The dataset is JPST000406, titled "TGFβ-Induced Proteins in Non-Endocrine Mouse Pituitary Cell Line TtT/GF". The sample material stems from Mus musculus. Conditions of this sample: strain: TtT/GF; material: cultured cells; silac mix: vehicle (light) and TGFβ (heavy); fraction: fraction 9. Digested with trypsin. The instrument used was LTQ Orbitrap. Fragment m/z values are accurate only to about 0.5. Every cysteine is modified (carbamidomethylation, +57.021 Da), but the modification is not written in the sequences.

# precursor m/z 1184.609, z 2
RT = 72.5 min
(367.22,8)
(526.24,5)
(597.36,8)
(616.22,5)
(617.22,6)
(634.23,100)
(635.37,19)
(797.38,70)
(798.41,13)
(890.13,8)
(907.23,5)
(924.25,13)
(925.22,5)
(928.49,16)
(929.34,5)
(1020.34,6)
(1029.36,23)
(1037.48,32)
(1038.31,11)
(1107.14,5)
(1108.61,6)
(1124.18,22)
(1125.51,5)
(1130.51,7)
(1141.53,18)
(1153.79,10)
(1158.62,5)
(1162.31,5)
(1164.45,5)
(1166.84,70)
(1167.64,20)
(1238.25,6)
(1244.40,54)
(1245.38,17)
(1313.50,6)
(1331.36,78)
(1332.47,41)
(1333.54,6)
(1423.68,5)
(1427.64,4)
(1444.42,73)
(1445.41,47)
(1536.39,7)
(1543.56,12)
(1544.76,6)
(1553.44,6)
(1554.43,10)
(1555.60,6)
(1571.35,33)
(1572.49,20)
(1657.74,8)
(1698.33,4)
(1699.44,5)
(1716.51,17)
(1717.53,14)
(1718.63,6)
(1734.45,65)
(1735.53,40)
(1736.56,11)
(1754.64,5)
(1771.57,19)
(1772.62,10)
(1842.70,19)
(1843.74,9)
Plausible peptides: {"K[Label:13C(6)]DLYANNVLSGGTTMYPGIADR[Label:13C(6)]": "99%"}
PTMs: a heavy SILAC label on K1 and a heavy SILAC label on R22
Elemental formula: C90[13C]12H162N28O34S
Intensity explained: 84%
Backbone bonds with an ion: 13 of 21
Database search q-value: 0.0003
Measured neutral mass: 2367.203 Da
Peaks accounted for: 367.22 y(3) | 634.23 y(6) | 797.38 y(7) | 928.49 y(8) | 1029.36 y(9) | 1130.51 y(10) | 1244.40 y(12) | 1331.36 y(13) | 1444.42 y(14) | 1543.56 y(15) | 1657.74 y(16) | 1771.57 y(17) | 1842.70 y(18) | 526.24 b(4) | 597.36 b(5) | 924.25 b(8) | 1037.48 b(9) | 1124.18 b(10) | 1238.25 b(12) | 1571.35 b(15) | 1734.45 b(16) | 616.22 y(6)-H2O | 617.22 y(6)-NH3 | 1313.50 y(13)-H2O | 1427.64 y(14)-NH3 | 1754.64 y(17)-NH3 | 907.23 b(8)-NH3 | 1020.34 b(9)-NH3 | 1164.45 b(11)-NH3 | 1423.68 b(14)-NH3 | 1553.44 b(15)-H2O | 1554.43 b(15)-NH3 | 1716.51 b(16)-H2O | 635.37 y(6) isotope | 798.41 y(7) isotope | 925.22 b(8) isotope | 929.34 y(8) isotope | 1038.31 b(9) isotope | 1245.38 y(12) isotope | 1332.47 y(13) isotope | 1445.41 y(14) isotope | 1555.60 b(15)-NH3 isotope | 1572.49 b(15) isotope | 1717.53 b(16)-H2O isotope | 1735.53 b(16) isotope | 1772.62 y(17) isotope | 1843.74 y(18) isotope